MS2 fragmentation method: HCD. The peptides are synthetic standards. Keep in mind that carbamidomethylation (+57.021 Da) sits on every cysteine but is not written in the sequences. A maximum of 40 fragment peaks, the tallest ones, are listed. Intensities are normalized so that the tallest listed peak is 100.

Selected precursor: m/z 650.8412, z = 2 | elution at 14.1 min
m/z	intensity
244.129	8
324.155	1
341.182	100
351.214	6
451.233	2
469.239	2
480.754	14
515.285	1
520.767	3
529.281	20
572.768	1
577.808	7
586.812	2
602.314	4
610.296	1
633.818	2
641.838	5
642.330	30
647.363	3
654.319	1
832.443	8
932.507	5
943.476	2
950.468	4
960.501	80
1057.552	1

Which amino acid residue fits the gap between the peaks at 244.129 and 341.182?
The gap equals 97.053 and corresponds to proline (P), which has a residue mass of 97.053.

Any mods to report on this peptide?
No.

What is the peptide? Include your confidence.
  PPRPAQGQQPPQ (99%)

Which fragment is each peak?
- y2, 244.129
- y3-NH3, 324.155
- y3, 341.182
- b3, 351.214
- y4-H2O, 451.233
- y4, 469.239
- b9²⁺, 480.754
- b10-NH3²⁺, 520.767
- b10²⁺, 529.281
- b11²⁺, 577.808
- y11²⁺, 602.314
- internal PAQGQQ, 610.296
- parent-H2O²⁺, 641.838
- parent-NH3²⁺, 642.330
- b6, 647.363
- y6, 654.319
- b8, 832.443
- a9, 932.507
- b9-NH3, 943.476
- y9, 950.468
- b9, 960.501
- b10, 1057.552

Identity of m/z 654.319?
mz=654.319; ion=y6; description=the last 6 residues (GQQPPQ), charge 1+

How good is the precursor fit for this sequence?
The computed m/z is 650.8415; the error is therefore -0.4 ppm.

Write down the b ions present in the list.
b3, b6, b8, b9, b10 and b11.

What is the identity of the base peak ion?
The ion at m/z 341.182 is y3, corresponding to the last 3 residues (PPQ), charge 1+.